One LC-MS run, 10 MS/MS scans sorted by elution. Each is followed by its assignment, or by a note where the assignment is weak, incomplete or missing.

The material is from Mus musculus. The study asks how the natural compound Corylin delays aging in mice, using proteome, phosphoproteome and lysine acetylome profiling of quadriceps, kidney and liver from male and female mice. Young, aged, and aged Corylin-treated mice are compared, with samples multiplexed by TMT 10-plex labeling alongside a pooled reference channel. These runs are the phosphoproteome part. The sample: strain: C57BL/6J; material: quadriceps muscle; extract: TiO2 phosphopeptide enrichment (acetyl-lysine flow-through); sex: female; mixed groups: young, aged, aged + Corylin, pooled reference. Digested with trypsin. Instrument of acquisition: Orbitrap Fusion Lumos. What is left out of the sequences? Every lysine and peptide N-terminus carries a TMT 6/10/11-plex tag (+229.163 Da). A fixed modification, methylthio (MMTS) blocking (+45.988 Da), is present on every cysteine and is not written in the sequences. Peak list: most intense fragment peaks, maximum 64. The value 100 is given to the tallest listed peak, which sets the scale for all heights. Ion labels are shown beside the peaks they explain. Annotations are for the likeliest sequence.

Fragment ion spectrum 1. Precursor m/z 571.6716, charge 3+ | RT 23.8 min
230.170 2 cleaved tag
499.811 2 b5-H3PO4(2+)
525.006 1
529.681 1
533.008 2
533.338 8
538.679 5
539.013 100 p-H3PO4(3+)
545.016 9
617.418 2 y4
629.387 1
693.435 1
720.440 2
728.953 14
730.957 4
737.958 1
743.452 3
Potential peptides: {"AKS(ph)RDIGAK": "low, 60%", "something unlisted": "low, 40%"}

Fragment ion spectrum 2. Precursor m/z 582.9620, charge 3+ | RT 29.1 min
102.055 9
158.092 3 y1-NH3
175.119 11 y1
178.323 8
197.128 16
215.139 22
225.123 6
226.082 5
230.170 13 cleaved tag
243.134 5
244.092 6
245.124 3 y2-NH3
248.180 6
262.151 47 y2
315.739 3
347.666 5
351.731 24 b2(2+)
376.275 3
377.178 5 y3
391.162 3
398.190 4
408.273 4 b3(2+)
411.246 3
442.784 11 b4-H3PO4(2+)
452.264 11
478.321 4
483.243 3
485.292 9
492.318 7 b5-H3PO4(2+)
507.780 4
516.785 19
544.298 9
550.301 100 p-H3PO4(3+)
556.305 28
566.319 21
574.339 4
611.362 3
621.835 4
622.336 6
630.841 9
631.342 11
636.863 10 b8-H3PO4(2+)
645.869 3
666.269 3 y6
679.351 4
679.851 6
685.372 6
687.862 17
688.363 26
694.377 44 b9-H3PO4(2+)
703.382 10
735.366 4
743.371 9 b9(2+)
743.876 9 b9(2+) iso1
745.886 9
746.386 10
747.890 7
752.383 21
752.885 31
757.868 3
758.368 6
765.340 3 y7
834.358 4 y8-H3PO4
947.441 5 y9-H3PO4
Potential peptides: {"KDLS(ph)VSSDDSR": "high, 99%"}

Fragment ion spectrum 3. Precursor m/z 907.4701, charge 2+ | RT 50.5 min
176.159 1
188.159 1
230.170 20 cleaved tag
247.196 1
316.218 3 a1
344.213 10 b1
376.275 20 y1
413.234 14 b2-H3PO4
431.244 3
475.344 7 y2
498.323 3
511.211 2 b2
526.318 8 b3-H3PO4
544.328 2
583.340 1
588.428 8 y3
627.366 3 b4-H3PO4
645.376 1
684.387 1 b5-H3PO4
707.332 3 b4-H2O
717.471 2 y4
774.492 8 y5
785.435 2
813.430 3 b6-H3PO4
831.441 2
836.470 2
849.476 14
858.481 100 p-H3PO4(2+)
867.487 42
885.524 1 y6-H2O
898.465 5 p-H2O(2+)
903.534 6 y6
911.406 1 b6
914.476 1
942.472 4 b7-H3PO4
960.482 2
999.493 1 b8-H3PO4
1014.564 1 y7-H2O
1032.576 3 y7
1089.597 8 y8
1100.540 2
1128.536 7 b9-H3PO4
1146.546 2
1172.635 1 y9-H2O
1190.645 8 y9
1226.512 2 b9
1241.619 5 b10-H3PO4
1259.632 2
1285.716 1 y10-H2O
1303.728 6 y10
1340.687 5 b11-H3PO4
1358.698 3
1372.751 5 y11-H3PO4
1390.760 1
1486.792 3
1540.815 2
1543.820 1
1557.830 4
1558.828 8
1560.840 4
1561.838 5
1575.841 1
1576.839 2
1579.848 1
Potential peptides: {"NS(ph)LTGEEGELVK": "high, 99%"}

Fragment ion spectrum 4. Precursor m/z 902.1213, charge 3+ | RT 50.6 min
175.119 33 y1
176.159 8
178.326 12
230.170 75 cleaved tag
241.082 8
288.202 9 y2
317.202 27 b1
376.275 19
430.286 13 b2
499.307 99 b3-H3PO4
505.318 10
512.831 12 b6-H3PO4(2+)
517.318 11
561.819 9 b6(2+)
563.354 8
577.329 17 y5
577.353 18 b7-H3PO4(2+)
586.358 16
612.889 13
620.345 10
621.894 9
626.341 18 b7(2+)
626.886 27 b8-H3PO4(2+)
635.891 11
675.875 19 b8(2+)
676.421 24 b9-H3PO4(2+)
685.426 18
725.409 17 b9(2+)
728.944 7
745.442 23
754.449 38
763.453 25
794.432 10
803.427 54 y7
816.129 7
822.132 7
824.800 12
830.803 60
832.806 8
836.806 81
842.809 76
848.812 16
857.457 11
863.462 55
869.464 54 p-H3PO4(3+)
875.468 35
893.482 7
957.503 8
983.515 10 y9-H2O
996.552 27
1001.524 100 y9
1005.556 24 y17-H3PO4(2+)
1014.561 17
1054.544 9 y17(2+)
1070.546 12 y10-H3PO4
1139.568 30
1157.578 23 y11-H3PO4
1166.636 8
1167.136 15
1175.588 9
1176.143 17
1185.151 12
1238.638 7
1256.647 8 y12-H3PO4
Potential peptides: {"SLS(ph)PAKEVVSS(ph)PTPESTTLR": "fairly high, 90%", "SLS(ph)PAKEVVSSPT(ph)PESTTLR": "very low, 10%"}
Too few site-determining ions to place the modification firmly.

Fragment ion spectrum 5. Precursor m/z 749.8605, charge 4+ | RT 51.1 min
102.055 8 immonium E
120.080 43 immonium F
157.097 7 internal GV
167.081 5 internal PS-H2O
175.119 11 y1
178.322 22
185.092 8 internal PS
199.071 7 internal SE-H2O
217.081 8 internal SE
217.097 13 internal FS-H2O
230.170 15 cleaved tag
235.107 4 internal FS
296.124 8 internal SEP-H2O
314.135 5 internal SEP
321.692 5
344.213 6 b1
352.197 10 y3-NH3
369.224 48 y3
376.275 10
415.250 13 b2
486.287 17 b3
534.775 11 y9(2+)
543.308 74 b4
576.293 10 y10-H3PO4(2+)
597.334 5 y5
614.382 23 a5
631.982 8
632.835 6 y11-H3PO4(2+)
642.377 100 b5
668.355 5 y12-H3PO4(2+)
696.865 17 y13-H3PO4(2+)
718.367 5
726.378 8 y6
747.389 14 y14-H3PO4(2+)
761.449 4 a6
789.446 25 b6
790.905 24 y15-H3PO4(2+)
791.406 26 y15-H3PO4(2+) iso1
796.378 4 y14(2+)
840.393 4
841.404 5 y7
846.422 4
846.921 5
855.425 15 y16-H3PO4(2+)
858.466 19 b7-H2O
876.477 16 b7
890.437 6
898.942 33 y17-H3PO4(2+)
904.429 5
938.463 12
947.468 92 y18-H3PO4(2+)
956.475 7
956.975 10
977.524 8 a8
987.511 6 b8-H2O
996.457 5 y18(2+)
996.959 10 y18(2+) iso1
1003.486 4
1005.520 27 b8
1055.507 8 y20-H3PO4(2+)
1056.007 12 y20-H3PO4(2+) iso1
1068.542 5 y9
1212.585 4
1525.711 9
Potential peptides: {"NAAGVFSEPSESTGAIT(ph)ARDEVEPPR": "high, 99%"}

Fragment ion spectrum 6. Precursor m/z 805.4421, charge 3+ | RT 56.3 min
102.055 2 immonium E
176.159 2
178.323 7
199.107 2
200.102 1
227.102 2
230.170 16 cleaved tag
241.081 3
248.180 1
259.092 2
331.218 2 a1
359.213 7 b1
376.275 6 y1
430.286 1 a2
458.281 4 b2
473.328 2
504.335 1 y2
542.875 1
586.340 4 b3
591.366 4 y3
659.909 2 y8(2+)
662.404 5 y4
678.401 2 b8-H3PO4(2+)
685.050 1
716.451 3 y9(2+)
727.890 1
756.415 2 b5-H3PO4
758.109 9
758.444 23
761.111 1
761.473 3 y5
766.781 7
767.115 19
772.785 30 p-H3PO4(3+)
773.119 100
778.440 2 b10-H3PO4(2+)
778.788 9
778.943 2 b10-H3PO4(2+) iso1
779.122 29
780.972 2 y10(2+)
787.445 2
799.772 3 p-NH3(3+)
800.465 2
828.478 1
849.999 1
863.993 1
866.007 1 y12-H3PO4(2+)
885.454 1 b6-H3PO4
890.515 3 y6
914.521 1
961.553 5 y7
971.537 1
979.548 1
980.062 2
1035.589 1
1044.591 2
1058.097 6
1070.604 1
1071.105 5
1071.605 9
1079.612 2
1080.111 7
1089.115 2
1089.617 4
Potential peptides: {"EVQTS(ph)ELKAEVASQK": "medium, 70%", "EVQT(ph)SELKAEVASQK": "very low, 30%"}
Too few site-determining ions to place the modification firmly.

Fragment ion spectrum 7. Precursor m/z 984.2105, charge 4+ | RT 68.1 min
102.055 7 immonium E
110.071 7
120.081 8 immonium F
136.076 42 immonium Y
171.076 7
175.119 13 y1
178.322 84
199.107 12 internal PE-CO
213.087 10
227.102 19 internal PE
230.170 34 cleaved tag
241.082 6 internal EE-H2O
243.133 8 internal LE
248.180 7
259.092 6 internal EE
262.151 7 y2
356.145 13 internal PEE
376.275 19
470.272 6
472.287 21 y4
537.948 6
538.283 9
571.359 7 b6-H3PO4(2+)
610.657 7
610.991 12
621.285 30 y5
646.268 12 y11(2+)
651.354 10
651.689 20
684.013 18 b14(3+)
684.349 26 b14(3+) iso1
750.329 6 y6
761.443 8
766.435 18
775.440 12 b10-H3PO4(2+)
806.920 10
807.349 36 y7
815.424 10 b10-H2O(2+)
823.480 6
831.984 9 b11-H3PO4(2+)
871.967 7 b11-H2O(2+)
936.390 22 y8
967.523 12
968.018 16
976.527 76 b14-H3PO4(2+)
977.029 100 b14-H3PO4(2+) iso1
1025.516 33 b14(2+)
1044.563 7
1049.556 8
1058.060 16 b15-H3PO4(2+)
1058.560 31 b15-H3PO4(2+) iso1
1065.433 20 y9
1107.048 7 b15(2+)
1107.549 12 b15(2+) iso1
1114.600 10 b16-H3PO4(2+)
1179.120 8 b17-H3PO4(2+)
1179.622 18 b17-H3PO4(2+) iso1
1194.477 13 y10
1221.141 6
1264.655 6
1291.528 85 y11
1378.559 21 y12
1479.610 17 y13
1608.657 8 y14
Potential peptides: {"RKISS(ph)ESFSSLSSDYLETSPEEEGECPLSR": "low, 45%", "RKIS(ph)SESFSSLSSDYLETSPEEEGECPLSR": "low, 40%", "something unlisted": "very low, 15%"}
Too few site-determining ions to place the modification firmly.

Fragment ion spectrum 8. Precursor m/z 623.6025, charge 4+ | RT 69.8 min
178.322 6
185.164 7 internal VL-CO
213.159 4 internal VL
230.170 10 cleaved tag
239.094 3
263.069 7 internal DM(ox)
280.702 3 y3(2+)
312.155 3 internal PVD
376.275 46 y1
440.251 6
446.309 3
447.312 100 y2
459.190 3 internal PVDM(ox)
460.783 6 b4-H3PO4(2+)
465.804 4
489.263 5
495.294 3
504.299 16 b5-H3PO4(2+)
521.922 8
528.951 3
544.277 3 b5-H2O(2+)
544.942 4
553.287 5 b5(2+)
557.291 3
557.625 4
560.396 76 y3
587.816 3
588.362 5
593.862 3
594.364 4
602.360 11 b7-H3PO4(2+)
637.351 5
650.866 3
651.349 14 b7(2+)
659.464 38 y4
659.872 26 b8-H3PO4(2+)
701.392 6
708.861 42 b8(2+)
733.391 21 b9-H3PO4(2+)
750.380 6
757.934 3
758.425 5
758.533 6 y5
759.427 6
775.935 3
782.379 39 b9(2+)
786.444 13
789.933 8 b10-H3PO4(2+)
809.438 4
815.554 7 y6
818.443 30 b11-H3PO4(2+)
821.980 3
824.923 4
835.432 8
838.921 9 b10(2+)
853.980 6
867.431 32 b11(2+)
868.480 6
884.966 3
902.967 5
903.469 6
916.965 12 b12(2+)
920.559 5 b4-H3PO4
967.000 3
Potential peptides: {"TKYS(ph)SPVDM(ox)LGVVLAK": "low, 60%", "TKYSS(ph)PVDM(ox)LGVVLAK": "very low, 20%", "T(ph)KYSSPVDM(ox)LGVVLAK": "very low, 15%"}
Too few site-determining ions to place the modification firmly.

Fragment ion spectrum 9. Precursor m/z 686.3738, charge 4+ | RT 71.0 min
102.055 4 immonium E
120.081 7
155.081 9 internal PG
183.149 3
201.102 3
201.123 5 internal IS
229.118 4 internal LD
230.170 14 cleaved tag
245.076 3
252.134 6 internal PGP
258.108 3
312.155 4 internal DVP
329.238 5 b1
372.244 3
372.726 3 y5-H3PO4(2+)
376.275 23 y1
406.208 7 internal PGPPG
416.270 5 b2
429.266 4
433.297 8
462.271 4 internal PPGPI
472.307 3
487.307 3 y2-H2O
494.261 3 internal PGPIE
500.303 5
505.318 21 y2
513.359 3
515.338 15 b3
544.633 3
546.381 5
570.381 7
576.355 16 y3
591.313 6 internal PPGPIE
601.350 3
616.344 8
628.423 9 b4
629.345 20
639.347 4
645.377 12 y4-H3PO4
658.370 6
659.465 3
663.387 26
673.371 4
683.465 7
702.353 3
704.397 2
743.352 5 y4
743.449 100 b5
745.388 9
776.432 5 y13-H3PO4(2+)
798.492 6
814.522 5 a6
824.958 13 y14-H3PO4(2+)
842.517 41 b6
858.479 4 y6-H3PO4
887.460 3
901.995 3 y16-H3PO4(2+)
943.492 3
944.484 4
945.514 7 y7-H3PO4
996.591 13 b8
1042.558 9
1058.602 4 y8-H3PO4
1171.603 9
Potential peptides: {"VSVLDVPGPPGPIEISNVS(ph)AEK": "fairly high, 90%", "VSVLDVPGPPGPIEIS(ph)NVSAEK": "very low, 10%"}
Too few site-determining ions to place the modification firmly.

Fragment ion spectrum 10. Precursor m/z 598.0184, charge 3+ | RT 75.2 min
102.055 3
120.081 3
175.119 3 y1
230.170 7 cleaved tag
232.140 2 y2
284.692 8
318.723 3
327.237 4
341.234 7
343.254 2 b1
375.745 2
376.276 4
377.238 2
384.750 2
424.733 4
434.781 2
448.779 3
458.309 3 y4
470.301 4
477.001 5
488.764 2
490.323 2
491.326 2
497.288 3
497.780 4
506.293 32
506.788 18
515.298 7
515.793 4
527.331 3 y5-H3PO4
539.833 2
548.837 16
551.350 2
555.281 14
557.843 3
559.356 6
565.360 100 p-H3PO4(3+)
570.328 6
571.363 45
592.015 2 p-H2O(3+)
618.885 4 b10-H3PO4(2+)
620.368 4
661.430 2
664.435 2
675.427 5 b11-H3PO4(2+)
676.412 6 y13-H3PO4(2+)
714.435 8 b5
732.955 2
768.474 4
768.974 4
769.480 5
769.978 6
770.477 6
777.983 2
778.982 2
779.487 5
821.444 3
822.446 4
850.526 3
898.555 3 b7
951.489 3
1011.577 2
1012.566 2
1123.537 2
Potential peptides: {"ILSGNLALRS(ph)LLGR": "high, 99%"}